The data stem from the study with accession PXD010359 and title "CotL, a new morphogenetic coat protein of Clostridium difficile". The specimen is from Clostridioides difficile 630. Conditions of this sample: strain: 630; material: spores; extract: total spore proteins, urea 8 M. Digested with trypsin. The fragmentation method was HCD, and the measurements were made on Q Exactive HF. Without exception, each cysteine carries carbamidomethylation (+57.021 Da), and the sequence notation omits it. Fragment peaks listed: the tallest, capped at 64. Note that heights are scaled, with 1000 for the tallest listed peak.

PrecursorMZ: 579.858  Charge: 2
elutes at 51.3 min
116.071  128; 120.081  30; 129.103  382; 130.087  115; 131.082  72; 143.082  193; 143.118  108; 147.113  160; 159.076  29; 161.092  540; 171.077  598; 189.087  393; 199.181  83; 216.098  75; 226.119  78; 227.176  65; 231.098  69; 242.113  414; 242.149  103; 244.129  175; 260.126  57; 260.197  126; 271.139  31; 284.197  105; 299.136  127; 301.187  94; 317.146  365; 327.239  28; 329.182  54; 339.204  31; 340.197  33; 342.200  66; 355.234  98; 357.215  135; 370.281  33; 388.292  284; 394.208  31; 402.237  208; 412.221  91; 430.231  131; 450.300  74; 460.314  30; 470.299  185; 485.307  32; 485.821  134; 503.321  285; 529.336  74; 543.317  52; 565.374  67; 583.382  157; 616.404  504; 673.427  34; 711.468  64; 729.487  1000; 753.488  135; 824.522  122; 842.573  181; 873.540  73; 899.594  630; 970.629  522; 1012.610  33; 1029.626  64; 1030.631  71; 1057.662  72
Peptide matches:
1) TSAGIIIDKLK (confidence 99%)
Modified residues: none; Formula: C52H95N13O16; Intensity explained: 84%; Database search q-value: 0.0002; From protein: Electron transfer flavoprotein small subunit (etfB3, Q18AQ6); Protein positions: 245-255; Observed mass: 1157.701 Da
Assigned peaks:
m/z 729.49: y6
m/z 899.59: y8
m/z 171.08: b2-H2O
m/z 161.09: a2
m/z 970.63: y9
m/z 616.40: y5
m/z 242.11: b3-H2O
m/z 189.09: b2
m/z 129.10: y1-H2O
m/z 317.15: b4
m/z 503.32: y4
m/z 388.29: y3
m/z 402.24: a5
m/z 470.30: internal IIDK
m/z 842.57: y7
m/z 244.13: internal DK
m/z 147.11: y1
m/z 357.22: internal IDK
m/z 485.82: y9^2
m/z 430.23: b5
m/z 299.14: b4-H2O
m/z 260.20: y2
m/z 130.09: y1-NH3
m/z 284.20: internal GII
m/z 242.15: internal AGI
m/z 355.23: internal AGII
m/z 412.22: b5-H2O
m/z 199.18: internal II-CO
m/z 216.10: internal SAG
m/z 529.34: y10^2
m/z 450.30: y8^2
m/z 1057.66: y10
m/z 131.08: internal SA-CO
m/z 342.20: internal IID
m/z 227.18: internal II
m/z 260.13: b3
m/z 329.18: internal SAGI
m/z 543.32: b6
m/z 1012.61: b10
m/z 370.28: y3-H2O
m/z 485.31: y4-H2O
m/z 159.08: internal SA